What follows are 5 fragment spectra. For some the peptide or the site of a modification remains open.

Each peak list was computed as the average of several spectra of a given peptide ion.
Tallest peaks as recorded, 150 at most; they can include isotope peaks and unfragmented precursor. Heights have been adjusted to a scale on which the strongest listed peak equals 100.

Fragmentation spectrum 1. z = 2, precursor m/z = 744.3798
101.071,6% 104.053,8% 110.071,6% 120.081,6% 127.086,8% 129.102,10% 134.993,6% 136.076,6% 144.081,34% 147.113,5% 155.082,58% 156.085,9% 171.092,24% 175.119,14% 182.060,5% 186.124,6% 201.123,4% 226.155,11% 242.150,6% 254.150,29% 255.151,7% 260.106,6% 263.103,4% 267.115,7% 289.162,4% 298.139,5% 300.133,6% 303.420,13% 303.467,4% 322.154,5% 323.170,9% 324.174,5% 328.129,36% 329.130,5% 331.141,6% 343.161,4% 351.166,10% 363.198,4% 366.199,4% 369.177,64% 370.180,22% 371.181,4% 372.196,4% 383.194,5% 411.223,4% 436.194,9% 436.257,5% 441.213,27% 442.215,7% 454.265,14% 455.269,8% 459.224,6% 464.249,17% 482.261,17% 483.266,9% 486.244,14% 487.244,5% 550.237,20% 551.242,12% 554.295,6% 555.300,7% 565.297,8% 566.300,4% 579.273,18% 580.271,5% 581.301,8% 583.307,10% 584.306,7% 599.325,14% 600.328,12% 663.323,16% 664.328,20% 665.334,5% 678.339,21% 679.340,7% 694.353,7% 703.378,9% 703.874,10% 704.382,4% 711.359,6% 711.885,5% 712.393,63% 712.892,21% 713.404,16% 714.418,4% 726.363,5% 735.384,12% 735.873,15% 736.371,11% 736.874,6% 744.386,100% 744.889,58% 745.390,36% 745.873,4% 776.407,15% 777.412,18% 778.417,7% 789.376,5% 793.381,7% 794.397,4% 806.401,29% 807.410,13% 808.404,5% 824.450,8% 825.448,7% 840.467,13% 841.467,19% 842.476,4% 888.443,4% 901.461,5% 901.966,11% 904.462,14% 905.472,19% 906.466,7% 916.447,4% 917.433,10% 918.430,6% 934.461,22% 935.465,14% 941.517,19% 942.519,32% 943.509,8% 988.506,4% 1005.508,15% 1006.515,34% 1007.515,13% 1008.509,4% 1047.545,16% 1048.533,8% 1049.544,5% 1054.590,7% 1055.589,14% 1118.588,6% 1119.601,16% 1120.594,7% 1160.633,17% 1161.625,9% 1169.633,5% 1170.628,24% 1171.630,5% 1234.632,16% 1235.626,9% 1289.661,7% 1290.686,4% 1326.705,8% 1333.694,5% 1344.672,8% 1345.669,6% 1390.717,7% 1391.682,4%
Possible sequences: {"PGVDLTQLLN[Deamidated]NM[Oxidation]R": "95%"}
Mods: deamidation on N10 and oxidation on M12
Calculated monoisotopic mass: 1486.7450 Da
Marked peaks: 175.119 y1 +R | 322.154 y2 +M[Oxidation] | 436.194 y3 +N | 664.328 y5 +LN[Deamidated] | 777.412 y6 +L | 905.472 y7 +Q | 1006.515 y8 +T | 1119.601 y9 +L | 1234.632 y10 +D | 1333.694 y11 +V | 1390.717 y12 +G | 155.082 b2 +PG | 254.150 b3 +V | 369.177 b4 +D | 482.261 b5 +L | 583.307 b6 +T | 711.359 b7 +Q | 824.450 b8 +L | 372.196 y3-CH4SO | 713.404 y6-CH4SO | 888.443 y7-NH3 | 988.506 y8-H2O | 1055.589 y9-CH4SO | 1170.628 y10-CH4SO | 1326.705 y12-CH4SO | 351.166 b4-H2O | 464.249 b5-H2O | 565.297 b6-H2O | 694.353 b7-NH3 | 127.086 a2 | 226.155 a3 | 454.265 a5 | 735.384 precursor-H2O^2 | 735.873 precursor-NH3^2 | 744.386 precursor^2 | 343.161 int. LN[Deamidated]N | 101.071 imm(Q) | 104.053 imm(M) | 156.085 b2 iso1 | 255.151 b3 iso1 | 370.180 b4 iso1 | 371.181 b4 iso2 | 455.269 a5 iso1 | 483.266 b5 iso1 | 566.300 b6-H2O iso1 | 584.306 b6 iso1 | 665.334 y5 iso1 | 714.418 y6-CH4SO iso1 | 736.371 precursor-NH3^2 iso1 | 736.874 precursor-NH3^2 iso2 | 744.889 precursor^2 iso1 | 745.390 precursor^2 iso2 | 778.417 y6 iso1 | 825.448 b8 iso1 | 906.466 y7 iso1 | 1007.515 y8 iso1 | 1008.509 y8 iso2 | 1120.594 y9 iso1 | 1171.630 y10-CH4SO iso1 | 1235.626 y10 iso1

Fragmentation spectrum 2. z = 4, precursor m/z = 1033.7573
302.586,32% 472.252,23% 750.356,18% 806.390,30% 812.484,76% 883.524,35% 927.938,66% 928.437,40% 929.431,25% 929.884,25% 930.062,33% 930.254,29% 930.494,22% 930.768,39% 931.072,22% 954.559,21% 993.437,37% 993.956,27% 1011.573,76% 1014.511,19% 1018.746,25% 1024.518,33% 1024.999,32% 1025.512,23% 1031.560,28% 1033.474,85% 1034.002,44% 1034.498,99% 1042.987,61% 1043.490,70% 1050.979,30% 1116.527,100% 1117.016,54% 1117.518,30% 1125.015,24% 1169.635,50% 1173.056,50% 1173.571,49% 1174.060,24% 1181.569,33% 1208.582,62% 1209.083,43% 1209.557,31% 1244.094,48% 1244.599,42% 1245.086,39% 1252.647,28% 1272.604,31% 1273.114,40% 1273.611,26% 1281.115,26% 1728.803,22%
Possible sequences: {"NAADEDRDALRAALEGADMVFIAAGM[Oxidation]GGGTGTGAAPVVAEVAK": "90%"}
Mods: oxidation on M26
Calculated monoisotopic mass: 4131.0001 Da
Marked peaks: 812.484 y8 | 883.524 y9 +A | 954.559 y10 +A | 1011.573 y11 +G | 1169.635 y13 +GT | 1024.518 y23^2 | 806.390 b15^2 | 927.938 b18^2 +GAD | 993.437 b19^2 +M | 1042.987 b20^2 +V | 1116.527 b21^2 +F | 1173.056 b22^2 +I | 1208.582 b23^2 +A | 1244.094 b24^2 +A | 1272.604 b25^2 +G | 1209.557 b11-H2O | 928.437 b18^2 iso1 | 1043.490 b20^2 iso1 | 1117.016 b21^2 iso1 | 1117.518 b21^2 iso2 | 1173.571 b22^2 iso1 | 1174.060 b22^2 iso2 | 1209.083 b23^2 iso1 | 1244.599 b24^2 iso1 | 1245.086 b24^2 iso2 | 1273.114 b25^2 iso1 | 1273.611 b25^2 iso2

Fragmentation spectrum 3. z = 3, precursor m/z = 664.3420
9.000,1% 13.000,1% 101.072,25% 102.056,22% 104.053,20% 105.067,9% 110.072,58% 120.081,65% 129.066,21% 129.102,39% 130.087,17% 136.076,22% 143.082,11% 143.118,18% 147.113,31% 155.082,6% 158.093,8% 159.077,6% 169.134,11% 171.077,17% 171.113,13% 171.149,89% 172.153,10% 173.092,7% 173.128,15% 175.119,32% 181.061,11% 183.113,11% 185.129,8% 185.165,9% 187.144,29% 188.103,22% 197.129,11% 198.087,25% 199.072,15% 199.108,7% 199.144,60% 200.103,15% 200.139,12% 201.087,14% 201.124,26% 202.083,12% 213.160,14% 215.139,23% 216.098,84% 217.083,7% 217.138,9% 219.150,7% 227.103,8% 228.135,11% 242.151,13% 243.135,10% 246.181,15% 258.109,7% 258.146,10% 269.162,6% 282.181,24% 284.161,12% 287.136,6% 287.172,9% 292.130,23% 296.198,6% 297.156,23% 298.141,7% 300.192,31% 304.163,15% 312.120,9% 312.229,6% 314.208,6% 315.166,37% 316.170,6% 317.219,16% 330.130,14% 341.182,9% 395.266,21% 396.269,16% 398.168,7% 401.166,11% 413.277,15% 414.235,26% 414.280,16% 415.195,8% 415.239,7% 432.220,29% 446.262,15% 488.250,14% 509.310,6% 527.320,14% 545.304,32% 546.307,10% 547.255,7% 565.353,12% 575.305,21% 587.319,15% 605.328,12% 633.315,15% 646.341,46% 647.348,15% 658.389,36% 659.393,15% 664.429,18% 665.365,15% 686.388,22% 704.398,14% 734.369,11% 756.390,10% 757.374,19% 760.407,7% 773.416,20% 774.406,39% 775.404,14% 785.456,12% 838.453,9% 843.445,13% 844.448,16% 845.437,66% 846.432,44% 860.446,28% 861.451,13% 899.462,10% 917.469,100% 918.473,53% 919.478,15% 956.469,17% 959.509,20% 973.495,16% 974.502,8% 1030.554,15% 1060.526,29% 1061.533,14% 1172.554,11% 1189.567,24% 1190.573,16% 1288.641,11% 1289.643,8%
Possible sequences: {"NTVVIMTSN[Deamidated]LGSDLIQER": "99%"}
Mods: deamidation on N9
Calculated monoisotopic mass: 1990.0041 Da
Marked peaks: 175.119 y1 +R | 304.163 y2 +E | 432.220 y3 +Q | 545.304 y4 +I | 658.389 y5 +L | 773.416 y6 +D | 860.446 y7 +S | 917.469 y8 +G | 1030.554 y9 +L | 216.098 b2 +NT | 315.166 b3 +V | 414.235 b4 +V | 527.320 b5 +I | 158.093 y1-NH3 | 287.136 y2-NH3 | 415.195 y3-NH3 | 756.390 y6-NH3 | 899.462 y8-H2O | 198.087 b2-H2O | 199.072 b2-NH3 | 297.156 b3-H2O | 298.141 b3-NH3 | 509.310 b5-H2O | 188.103 a2 | 287.172 a3 | 258.146 int. LGS | 282.181 int. TVV-H2O | 300.192 int. TVV | 312.229 int. VVI | 413.277 int. TVVI | 101.072 imm(Q) | 102.056 imm(E) | 104.053 imm(M) | 316.170 b3 iso1 | 415.239 b4 iso1 | 546.307 y4 iso1 | 659.393 y5 iso1 | 861.451 y7 iso1 | 918.473 y8 iso1 | 919.478 y8 iso2

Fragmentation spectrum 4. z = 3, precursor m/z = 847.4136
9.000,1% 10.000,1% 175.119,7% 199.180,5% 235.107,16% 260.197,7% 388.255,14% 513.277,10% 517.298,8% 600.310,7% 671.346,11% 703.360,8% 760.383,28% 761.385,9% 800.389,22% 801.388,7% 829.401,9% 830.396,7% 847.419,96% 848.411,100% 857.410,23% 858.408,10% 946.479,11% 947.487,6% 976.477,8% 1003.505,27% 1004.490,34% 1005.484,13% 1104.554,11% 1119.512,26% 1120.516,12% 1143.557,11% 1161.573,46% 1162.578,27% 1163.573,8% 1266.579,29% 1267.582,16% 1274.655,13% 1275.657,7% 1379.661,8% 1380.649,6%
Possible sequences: {"NRELSAEGFN[Deamidated]FIGTGVSGGEEGALK": "99%"}
Mods: deamidation on N10
Calculated monoisotopic mass: 2539.2191 Da
Marked peaks: 260.197 y2 +LK | 388.255 y4 +GA | 517.298 y5 +E | 703.360 y7 +GE | 760.383 y8 +G | 946.479 y10 +VS | 1003.505 y11 +G | 1104.554 y12 +T | 1161.573 y13 +G | 1274.655 y14 +I | 513.277 b4 | 600.310 b5 +S | 671.346 b6 +A | 800.389 b7 +E | 857.410 b8 +G | 1119.512 b10 +FN[Deamidated] | 1266.579 b11 +F | 1379.661 b12 +I | 829.401 y9-H2O | 1143.557 y13-H2O | 847.419 precursor^3 | 761.385 y8 iso1 | 801.388 b7 iso1 | 830.396 y9-H2O iso1 | 858.408 b8 iso1 | 947.487 y10 iso1 | 1120.516 b10 iso1 | 1162.578 y13 iso1 | 1163.573 y13 iso2 | 1267.582 b11 iso1 | 1275.657 y14 iso1 | 1380.649 b12 iso1

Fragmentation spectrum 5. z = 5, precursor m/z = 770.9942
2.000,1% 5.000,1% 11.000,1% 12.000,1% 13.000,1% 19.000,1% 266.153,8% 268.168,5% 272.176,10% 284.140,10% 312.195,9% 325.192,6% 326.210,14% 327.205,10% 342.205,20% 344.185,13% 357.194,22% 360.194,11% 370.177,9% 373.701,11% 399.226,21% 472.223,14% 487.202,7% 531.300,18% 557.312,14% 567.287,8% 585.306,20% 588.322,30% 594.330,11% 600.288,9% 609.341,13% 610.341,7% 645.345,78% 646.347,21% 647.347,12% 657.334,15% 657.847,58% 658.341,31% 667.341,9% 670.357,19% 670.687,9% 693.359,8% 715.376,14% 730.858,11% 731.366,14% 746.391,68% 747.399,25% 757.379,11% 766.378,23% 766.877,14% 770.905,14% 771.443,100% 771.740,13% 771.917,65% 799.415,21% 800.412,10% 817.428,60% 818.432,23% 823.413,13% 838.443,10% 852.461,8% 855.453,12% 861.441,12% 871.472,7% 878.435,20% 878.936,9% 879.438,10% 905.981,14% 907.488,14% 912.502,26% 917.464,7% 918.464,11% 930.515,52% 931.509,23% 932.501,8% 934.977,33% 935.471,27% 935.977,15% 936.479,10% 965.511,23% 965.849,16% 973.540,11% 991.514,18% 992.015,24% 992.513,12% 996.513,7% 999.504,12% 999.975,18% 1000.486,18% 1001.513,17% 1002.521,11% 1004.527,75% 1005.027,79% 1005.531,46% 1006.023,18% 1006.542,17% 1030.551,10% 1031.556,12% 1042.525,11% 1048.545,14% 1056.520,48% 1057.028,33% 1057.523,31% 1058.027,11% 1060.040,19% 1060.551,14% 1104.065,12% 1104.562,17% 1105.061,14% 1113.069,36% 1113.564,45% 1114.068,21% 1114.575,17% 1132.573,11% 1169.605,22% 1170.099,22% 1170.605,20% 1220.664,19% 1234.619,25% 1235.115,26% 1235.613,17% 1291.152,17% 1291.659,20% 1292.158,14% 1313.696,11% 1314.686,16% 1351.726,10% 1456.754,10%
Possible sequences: {"NTNFEDAKVLAEQALAQPTTDELMTLVNKFIEEK": "60%"}
Marked peaks: 907.488 y7 | 1220.664 y10 +TLV | 1351.726 y11 +M | 1004.527 y17^2 | 1104.065 y19^2 +AQ | 1132.573 b10 | 730.858 b13^2 +AEQ | 766.378 b14^2 +A | 1060.040 y18-NH3^2 | 757.379 b14-H2O^2 | 1104.562 a10 | 731.366 b13^2 iso1 | 766.877 b14^2 iso1 | 1005.027 y17^2 iso1 | 1005.531 y17^2 iso2 | 1006.023 y17^2 iso3 | 1060.551 y18-NH3^2 iso1

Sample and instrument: Organism: Escherichia coli. Fragmentation type: HCD.